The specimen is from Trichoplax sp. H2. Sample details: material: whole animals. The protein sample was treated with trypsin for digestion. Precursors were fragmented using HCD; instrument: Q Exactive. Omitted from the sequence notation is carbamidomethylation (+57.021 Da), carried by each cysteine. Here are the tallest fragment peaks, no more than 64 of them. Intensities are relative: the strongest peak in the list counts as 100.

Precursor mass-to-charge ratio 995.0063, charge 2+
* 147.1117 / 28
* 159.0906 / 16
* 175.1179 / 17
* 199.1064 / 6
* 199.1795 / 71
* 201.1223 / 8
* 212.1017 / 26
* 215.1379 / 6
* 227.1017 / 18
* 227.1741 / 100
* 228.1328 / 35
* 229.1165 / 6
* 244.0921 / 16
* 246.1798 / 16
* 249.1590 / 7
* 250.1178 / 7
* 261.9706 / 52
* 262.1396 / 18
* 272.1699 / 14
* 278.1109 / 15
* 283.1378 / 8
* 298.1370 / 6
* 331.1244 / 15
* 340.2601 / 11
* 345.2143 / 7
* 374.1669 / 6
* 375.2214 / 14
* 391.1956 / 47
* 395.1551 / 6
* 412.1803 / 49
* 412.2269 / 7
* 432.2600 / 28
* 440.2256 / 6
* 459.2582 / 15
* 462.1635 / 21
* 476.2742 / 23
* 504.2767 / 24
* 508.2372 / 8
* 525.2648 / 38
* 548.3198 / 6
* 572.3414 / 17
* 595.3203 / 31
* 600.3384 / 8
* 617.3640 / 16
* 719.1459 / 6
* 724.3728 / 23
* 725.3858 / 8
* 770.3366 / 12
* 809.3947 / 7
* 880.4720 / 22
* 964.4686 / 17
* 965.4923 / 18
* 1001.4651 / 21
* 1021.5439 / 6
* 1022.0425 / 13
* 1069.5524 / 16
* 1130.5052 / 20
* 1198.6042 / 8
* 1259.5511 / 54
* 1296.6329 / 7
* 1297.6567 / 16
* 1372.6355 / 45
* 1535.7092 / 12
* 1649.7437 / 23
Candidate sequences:
1. LLINYIEENYEYWVK [99%]
Modified residues: none; Elemental formula: C96H137N19O27; Calculated monoisotopic mass: 1987.9931 Da; Mass error: +2.5 ppm; Cleavages seen: 12 of 14; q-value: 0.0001; Protein match: Phosphodiesterase (TRIADDRAFT_22319, B3RSH4); Order not shown by the fragments: N9-Y10
Fragment ions:
147.1117	y1+
246.1798	y2+
432.2600	y3+
595.3203	y4+
724.3728	y5+
1001.4651	y7+
1130.5052	y8+
1259.5511	y9+
1372.6355	y10+
1535.7092	y11+
1649.7437	y12+
227.1741	b2+
340.2601	b3+
617.3640	b5+
600.3384	b5-NH3+
199.1795	a2+
228.1328	internal-IN
244.0921	internal-EN
250.1178	internal-NY-CO
278.1109	internal-NY
391.1956	internal-INY
504.2767	internal-LINY
159.0906	imm. W